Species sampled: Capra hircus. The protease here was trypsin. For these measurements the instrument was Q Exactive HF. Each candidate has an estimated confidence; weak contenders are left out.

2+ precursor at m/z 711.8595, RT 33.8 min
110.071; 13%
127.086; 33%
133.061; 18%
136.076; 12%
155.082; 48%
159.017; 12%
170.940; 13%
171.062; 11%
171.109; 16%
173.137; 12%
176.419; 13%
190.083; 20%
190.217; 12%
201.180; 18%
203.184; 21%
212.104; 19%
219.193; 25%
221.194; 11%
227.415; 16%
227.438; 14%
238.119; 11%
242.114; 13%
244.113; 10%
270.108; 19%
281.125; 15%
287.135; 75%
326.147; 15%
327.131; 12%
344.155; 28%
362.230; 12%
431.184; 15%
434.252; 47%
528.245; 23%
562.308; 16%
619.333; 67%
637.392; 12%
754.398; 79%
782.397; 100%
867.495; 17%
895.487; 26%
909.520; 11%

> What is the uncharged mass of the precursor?
M = (m/z − 1.00728) × 2 = 1421.704 Da.

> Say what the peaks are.
133.061 = y1 +N; 190.083 = y2 +G; 287.135 = y3 +P; 344.155 = y4 +G; 431.184 = y5 +S; 528.245 = y6 +P; 434.252 = b1 +[+304.2054]-E; 562.308 = b2 +Q; 619.333 = b3 +G; 782.397 = b4 +Y; 895.487 = b5 +I; 270.108 = y3-NH3; 326.147 = y4-H2O; 327.131 = y4-NH3; 754.398 = a4; 127.086 = int GP-CO; 155.082 = int GP; 212.104 = int GPG; 242.114 = int PSG; 136.076 = immonium Y

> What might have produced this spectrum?
[+304.2054]-EQGYIPSGPGN, high, 99%

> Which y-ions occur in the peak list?
y1, y2, y3, y4, y5 and y6.

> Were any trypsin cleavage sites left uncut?
None.